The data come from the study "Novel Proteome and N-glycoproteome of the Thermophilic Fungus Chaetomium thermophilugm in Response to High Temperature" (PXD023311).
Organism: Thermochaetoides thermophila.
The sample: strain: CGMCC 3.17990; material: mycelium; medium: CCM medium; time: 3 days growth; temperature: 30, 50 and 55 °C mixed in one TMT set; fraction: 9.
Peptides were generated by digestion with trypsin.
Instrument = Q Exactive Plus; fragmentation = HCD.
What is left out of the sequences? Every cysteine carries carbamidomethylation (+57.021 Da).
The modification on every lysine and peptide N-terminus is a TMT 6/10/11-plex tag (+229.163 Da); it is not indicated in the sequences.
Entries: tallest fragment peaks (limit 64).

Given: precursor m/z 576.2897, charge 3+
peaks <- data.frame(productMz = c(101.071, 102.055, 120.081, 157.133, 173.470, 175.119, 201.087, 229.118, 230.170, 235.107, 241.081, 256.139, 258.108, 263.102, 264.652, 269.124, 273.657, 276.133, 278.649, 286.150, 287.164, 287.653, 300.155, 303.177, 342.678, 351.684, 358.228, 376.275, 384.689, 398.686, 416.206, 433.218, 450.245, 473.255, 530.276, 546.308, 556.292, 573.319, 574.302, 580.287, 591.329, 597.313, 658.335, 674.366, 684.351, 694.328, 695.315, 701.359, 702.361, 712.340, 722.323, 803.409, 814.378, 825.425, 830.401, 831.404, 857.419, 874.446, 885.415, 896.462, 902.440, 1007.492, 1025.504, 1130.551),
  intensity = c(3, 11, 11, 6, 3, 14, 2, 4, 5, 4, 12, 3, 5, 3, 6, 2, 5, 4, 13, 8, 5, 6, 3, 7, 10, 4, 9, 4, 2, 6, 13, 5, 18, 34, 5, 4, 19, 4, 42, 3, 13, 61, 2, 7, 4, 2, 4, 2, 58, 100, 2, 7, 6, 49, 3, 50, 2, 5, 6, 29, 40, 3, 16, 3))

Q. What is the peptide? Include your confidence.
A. QDTQEAIDFFQR
Conf.: secure, 99%

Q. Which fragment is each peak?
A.
101.071  Q immonium
102.055  E immonium
120.081  F immonium
175.119  y1
201.087  internal EA
229.118  internal ID
230.170  whole tag
235.107  internal DF-CO
258.108  internal QE
263.102  internal DF
276.133  internal FQ
286.150  y2-NH3
300.155  internal AID
303.177  y2
358.228  b1
433.218  y3-NH3
450.245  y3
473.255  b2
546.308  a3
556.292  b3-H2O
574.302  b3
580.287  y4-NH3
597.313  y4
674.366  a4
684.351  b4-H2O
694.328  y5-H2O
695.315  y5-NH3
702.361  b4
712.340  y5
803.409  a5
814.378  b5-NH3
825.425  y6
831.404  b5
874.446  a6
885.415  b6-NH3
896.462  y7
902.440  b6
1007.492  y8-H2O
1025.504  y8
1130.551  b8